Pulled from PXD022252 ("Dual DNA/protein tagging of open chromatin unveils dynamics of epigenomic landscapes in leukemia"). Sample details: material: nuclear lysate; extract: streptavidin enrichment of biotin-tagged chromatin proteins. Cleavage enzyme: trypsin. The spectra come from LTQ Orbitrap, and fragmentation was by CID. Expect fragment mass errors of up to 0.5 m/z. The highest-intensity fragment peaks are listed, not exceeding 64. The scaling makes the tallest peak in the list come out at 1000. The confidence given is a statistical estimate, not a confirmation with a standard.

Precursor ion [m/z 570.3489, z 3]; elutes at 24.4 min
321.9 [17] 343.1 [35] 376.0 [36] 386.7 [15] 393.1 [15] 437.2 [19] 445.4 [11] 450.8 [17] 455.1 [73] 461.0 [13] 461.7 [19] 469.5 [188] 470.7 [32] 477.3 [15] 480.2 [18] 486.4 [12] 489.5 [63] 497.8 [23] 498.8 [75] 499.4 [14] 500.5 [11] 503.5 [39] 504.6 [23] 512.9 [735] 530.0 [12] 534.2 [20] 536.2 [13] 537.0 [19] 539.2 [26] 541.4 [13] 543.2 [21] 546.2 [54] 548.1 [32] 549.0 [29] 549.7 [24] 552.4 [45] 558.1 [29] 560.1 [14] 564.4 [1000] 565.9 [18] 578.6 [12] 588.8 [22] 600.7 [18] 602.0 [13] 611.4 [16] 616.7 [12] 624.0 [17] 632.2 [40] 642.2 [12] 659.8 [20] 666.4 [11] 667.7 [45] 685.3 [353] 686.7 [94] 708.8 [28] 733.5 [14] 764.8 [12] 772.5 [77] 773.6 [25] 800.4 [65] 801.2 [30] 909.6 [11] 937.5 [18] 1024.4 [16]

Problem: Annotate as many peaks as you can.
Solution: 343.1 is b(1); 455.1 is y(6)^2; 469.5 is b(7)^2; 512.9 is b(8)^2; 539.2 is y(8)^2; 564.4 is prec-H2O^3; 632.2 is b(4); 685.3 is y(4); 772.5 is y(5); 773.6 is y(5) 13C; 800.4 is b(6); 801.2 is b(6) 13C

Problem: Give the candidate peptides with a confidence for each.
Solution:
  [+229.1629]-LSTTPAHSPVLK[+229.1629]	99%

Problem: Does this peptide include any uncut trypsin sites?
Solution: Zero.

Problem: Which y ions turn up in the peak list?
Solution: y4, y5, y6 and y8.